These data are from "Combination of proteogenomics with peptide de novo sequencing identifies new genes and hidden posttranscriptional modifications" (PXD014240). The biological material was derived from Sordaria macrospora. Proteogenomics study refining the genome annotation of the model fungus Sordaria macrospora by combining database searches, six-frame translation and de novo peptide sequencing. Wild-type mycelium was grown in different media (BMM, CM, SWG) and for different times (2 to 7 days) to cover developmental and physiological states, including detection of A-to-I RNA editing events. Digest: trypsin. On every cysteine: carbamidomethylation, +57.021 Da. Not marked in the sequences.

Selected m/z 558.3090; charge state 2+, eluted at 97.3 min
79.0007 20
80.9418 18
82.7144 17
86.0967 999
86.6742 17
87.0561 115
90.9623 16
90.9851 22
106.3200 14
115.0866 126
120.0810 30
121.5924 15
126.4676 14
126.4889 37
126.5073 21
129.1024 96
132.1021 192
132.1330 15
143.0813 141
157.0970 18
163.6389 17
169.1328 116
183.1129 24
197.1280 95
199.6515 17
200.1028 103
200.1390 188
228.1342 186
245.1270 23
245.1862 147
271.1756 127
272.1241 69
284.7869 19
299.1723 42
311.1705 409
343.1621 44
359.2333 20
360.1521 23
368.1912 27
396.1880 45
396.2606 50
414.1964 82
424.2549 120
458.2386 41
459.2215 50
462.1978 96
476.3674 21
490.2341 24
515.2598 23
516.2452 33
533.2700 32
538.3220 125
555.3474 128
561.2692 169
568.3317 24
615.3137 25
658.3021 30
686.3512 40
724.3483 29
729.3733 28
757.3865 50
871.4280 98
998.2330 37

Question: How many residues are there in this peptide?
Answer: It has 11 residues.

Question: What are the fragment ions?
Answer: imm(L/I) = 86.0967, int. PVN = 311.1705, y1+ = 132.1021, int. NL-CO = 200.1390, int. NL = 228.1342, b6+ = 561.2692, y2+ = 245.1862, b2+ = 143.0813, y5+ = 555.3474, a4+ = 271.1756, a2+ = 115.0866, y5-NH3+ = 538.3220, int. PVNL = 424.2549, int. PV-CO = 169.1328, imm(N) = 87.0561, b3+ = 200.1028, b9+ = 871.4280, int. GV-CO = 129.1024, int. PV = 197.1280, b5+ = 414.1964, int. GVD = 272.1241, int. VDFP = 459.2215, b8+ = 757.3865, b5-H2O+ = 396.1880, int. AGVD = 343.1621, b4+ = 299.1723, int. FPVN = 458.2386, a6+ = 533.2700, imm(F) = 120.0810, int. FP = 245.1270, int. DFP = 360.1521, y3+ = 359.2333, int. GV = 157.0970

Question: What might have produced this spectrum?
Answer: {"AAGVDFPVNLL": 0.99}

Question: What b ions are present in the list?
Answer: b2, b3, b4, b5, b6, b8 and b9.

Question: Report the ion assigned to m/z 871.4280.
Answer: m/z 871.4280 is due to b9+, that is, the first 9 residues (AAGVDFPVN), charge 1+.

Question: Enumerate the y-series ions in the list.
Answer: y1, y2, y3 and y5.